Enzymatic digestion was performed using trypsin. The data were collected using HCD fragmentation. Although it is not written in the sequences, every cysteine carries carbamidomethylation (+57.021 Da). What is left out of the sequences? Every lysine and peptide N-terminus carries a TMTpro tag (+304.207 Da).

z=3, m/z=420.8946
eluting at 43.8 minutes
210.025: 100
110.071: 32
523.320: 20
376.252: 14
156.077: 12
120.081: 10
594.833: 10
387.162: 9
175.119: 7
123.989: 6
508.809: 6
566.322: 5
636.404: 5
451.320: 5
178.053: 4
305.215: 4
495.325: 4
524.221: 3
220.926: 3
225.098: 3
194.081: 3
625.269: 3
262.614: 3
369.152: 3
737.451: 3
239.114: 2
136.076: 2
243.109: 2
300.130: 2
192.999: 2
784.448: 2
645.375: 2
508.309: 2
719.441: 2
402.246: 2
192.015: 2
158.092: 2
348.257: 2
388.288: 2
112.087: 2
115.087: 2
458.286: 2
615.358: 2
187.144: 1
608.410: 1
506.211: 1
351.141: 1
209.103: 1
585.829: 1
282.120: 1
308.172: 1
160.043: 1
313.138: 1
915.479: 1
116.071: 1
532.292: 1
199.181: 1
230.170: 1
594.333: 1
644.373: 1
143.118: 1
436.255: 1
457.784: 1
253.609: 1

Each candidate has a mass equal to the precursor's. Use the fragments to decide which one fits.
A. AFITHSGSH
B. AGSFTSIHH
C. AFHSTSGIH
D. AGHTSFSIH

AFITHSGSH, choice A.

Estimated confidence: firm
Peaks accounted for:
110.071	imm(H)
120.081	imm(F)
156.077	y1
225.098	y2-H2O
239.114	int TH
243.109	y2
253.609	y5-H2O++
262.614	y5++
282.120	y3-H2O
300.130	y3
305.215	cleaved tag
313.138	y6++
348.257	a1
369.152	y4-H2O
376.252	b1
387.162	y4
495.325	a2
506.211	y5-H2O
523.320	b2
524.221	y5
608.410	a3
625.269	y6
636.404	b3
719.441	b4-H2O
737.451	b4